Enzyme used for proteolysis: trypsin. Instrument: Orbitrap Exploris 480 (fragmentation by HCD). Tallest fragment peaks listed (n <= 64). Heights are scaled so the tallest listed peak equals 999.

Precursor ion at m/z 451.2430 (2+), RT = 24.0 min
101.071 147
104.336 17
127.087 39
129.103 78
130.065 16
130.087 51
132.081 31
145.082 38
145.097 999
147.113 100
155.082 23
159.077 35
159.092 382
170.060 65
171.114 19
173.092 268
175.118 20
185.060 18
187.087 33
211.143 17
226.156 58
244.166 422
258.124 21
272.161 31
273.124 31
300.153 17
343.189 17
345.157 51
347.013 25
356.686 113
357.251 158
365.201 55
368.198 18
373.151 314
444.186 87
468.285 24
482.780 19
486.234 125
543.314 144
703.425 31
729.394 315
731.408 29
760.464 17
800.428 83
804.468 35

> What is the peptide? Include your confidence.
TAWE[+57.0215]LPK
Confidence in the match: probable, 90%

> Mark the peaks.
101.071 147 none
104.336 17 none
127.087 39 none
129.103 78 y1-H2O
130.065 16 none
130.087 51 y1-NH3
132.081 31 none
145.082 38 none
145.097 999 a2
147.113 100 y1
155.082 23 b2-H2O
159.077 35 none
159.092 382 imm. W
170.060 65 none
171.114 19 none
173.092 268 b2
175.118 20 none
185.060 18 none
187.087 33 none
211.143 17 internal-LP
226.156 58 y2-H2O
244.166 422 y2
258.124 21 internal-AW
272.161 31 y4++
273.124 31 none
300.153 17 internal-E[+57.0215]L
343.189 17 none
345.157 51 internal-WE[+57.0215]-CO
347.013 25 none
356.686 113 y5-NH3++
357.251 158 y3
365.201 55 y5++
368.198 18 none
373.151 314 internal-WE[+57.0215]
444.186 87 internal-AWE[+57.0215]
468.285 24 none
482.780 19 none
486.234 125 internal-WE[+57.0215]L
543.314 144 y4
703.425 31 none
729.394 315 y5
731.408 29 none
760.464 17 none
800.428 83 y6
804.468 35 none

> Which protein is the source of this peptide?
Mitogen-activated protein kinase 13 (MAPK13, O15264), residues 17 to 23.